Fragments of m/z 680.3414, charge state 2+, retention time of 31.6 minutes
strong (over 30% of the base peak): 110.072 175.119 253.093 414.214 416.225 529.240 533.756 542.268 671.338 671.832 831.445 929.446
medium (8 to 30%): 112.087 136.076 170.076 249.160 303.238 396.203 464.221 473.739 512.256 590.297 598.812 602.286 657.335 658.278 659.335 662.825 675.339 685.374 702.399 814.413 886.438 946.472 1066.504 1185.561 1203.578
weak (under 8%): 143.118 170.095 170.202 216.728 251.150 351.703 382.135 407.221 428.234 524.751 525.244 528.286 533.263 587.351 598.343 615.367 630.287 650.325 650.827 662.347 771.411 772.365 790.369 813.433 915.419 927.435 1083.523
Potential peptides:
* YLHDESGLNRR (confidence 99%)
Modifications: none | Chemical formula: C57H90N20O19 | Theoretical neutral mass: 1358.6691 Da | Share of listed intensity explained: 82% | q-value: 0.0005 | Protein match: Septin-2 (SEPTIN2, Q15019) | Observed mass: 1358.668 Da | Order not fixed by the main ion series: G7-L8, N9-R10
Peak annotations: 671.832 is p-NH3^2+ | 533.756 is y9-NH3^2+ | 542.268 is y9^2+ | 175.119 is y1 | 110.072 is imm(H) | 416.225 is y7^2+ | 414.214 is b3 | 529.240 is b4 | 253.093 is int HD | 671.338 is p-H2O^2+ | 831.445 is y7 | 929.446 is y8-NH3 | 249.160 is a2 | 598.812 is y10^2+ | 136.076 is imm(Y) | 814.413 is y7-NH3 | 702.399 is y6 | 1185.561 is b10 | 658.278 is b5 | 946.472 is y8 | 685.374 is y6-NH3 | 1066.504 is y9-NH3 | 473.739 is y8^2+ | 112.087 is imm(R-NH3) | 590.297 is y10-NH3^2+ | 396.203 is b3-H2O | 382.135 is int HDE | 351.703 is y6^2+ | 598.343 is y5-NH3 | 251.150 is int LH | 407.221 is y7-H2O^2+ | 533.263 is y9-H2O^2+ | 813.433 is y7-H2O | 1083.523 is y9 | 630.287 is a5 | 428.234 is y3-NH3 | 615.367 is y5 | 915.419 is b8

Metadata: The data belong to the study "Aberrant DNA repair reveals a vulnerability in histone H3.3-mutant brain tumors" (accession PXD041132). The sample analysed here came from Homo sapiens. Proteins were cut into peptides with trypsin. The fragmentation method was HCD, and the measurements were made on Q Exactive HF.